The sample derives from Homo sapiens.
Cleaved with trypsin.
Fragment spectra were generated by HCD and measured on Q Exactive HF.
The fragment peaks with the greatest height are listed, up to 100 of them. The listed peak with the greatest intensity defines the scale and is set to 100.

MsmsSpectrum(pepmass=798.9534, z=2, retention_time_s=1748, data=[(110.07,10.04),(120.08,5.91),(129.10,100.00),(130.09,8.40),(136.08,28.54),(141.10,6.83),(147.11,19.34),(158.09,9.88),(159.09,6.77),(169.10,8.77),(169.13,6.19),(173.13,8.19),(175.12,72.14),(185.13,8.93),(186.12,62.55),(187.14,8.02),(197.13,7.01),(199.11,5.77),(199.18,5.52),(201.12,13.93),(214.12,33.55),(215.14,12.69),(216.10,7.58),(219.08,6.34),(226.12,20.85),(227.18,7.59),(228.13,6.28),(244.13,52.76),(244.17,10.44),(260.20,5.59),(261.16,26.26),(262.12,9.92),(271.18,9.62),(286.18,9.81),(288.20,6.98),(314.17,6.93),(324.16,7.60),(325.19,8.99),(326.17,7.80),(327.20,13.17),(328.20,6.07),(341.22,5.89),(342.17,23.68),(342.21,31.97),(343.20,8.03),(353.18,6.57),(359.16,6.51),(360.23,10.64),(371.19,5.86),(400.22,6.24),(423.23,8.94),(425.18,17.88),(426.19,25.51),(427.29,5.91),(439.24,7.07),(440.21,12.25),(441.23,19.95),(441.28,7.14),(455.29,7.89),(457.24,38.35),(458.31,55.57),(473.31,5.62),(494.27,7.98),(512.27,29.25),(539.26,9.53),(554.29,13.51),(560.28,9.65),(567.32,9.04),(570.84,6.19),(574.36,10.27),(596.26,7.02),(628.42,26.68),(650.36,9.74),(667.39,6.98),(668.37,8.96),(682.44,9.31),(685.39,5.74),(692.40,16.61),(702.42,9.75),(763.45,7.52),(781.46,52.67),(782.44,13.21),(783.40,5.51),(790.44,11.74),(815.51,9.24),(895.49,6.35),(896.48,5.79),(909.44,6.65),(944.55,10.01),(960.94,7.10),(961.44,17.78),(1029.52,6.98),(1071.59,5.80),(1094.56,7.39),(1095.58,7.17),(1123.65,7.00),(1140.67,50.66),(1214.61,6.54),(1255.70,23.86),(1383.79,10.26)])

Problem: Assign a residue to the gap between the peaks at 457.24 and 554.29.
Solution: The gap is 97.05, which matches proline (P), residue mass 97.05.

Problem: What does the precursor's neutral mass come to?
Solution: 1595.892 Da. Working: subtract the proton mass 1.00728 from the m/z, then multiply by 2.

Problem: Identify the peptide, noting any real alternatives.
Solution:
  NVKDPVEIQTLVNK, 0.99

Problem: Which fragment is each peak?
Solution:
147.11  y1
261.16  y2
360.23  y3
473.31  y4
574.36  y5
702.42  y6
815.51  y7
944.55  y8
1140.67  y10
570.84  y10^2
1255.70  y11
1383.79  y12
692.40  y12^2
214.12  b2
342.21  b3
457.24  b4
554.29  b5
895.49  b8
512.27  b9^2
129.10  y1-H2O
130.09  y1-NH3
244.13  y2-NH3
343.20  y3-NH3
685.39  y6-NH3
1123.65  y10-NH3
325.19  b3-NH3
440.21  b4-NH3
439.24  b8-H2O^2
186.12  a2
790.44  precursor-NH3^2
327.20  LVN internal
353.18  EIQ-H2O internal
371.19  EIQ internal
567.32  PVEIQ internal
668.37  PVEIQT internal

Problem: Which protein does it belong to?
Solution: LYR motif-containing protein 4 (LYRM4, Q9HD34), residues 45 to 58.